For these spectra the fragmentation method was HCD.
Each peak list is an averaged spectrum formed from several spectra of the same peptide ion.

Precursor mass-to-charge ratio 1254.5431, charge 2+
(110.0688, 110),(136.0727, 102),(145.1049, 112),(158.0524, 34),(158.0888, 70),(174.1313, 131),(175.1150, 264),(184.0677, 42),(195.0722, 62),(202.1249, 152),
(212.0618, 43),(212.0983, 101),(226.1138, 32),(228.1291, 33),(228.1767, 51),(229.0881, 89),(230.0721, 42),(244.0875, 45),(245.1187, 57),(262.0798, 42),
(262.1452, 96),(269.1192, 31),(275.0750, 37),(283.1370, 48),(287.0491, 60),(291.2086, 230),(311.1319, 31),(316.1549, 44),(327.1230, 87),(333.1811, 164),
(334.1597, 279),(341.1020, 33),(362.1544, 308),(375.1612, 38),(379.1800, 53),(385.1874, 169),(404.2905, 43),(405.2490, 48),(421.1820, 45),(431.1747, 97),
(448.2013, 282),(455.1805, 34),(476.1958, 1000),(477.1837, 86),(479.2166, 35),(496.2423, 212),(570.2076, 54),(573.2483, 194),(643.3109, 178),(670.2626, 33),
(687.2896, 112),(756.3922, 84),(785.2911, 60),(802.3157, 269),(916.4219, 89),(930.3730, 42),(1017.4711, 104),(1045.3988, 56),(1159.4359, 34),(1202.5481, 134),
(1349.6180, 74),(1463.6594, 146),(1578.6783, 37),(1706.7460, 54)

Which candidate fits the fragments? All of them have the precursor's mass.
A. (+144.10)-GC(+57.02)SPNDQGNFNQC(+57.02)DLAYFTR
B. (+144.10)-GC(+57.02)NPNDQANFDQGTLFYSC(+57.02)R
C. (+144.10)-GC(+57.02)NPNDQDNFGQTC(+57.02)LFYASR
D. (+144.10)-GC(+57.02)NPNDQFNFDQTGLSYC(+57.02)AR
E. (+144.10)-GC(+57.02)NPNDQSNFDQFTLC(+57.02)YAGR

C fits best.

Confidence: almost certain, 99%
Peak annotations:
Y immonium 136.0727
cleaved tag 145.1049
y1-NH3 158.0888
a1 174.1313
y1 175.1150
b1 202.1249
NP internal 212.0983
ND internal 230.0721
DQ internal 244.0875
y2-NH3 245.1187
TC(+57.02) internal 262.0798
y2 262.1452
C(+57.02)N internal 275.0750
FY-CO internal 283.1370
FY internal 311.1319
y3-NH3 316.1549
PND internal 327.1230
y3 333.1811
a2 334.1597
b2 362.1544
TC(+57.02)L internal 375.1612
C(+57.02)LF internal 421.1820
a3 448.2013
PNDQ internal 455.1805
b3 476.1958
y4-NH3 479.2166
y4 496.2423
PNDQD internal 570.2076
b4 573.2483
y5 643.3109
b5-NH3 670.2626
b5 687.2896
y6 756.3922
b6-NH3 785.2911
b6 802.3157
y7 916.4219
b7 930.3730
y8 1017.4711
b8 1045.3988
b9 1159.4359
y10 1202.5481
y11 1349.6180
y12 1463.6594
y13 1578.6783
y14 1706.7460